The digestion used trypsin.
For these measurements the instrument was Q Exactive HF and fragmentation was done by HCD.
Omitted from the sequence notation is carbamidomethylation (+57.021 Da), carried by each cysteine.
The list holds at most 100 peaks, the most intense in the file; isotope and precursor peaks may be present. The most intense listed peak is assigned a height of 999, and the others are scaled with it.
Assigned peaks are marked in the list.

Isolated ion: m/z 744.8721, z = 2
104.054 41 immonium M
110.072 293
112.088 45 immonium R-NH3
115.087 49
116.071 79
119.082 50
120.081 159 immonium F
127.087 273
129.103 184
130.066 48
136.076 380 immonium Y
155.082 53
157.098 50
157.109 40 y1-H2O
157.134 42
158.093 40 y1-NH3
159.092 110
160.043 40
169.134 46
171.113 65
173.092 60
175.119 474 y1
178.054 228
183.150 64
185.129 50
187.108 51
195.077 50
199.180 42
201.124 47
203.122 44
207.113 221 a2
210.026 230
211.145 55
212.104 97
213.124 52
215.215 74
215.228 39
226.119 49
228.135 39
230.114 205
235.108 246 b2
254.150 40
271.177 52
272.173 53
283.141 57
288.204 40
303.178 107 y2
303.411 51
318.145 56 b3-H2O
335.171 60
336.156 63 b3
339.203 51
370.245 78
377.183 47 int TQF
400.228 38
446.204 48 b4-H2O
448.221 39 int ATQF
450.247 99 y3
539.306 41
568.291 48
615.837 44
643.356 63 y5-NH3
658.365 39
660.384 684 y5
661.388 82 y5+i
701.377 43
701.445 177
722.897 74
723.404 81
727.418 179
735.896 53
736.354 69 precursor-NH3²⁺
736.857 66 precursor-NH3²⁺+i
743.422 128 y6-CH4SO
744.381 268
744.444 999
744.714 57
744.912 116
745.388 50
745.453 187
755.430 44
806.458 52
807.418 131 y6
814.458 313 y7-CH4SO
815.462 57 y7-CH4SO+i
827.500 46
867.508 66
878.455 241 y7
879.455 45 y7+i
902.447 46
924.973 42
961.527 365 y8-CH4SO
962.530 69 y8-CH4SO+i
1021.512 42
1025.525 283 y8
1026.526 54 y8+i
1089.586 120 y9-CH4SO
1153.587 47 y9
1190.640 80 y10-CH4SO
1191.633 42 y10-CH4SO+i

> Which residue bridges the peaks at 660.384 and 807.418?
A residue mass of 147.035, that of methionine (M) with oxidation, matches the observed gap of 147.034.

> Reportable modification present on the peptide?
Reportable modification: yes; oxidation on M7.

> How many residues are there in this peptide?
Length: 12 residues.

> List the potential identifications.
YATQFAM(ox)PLFQR [0.99]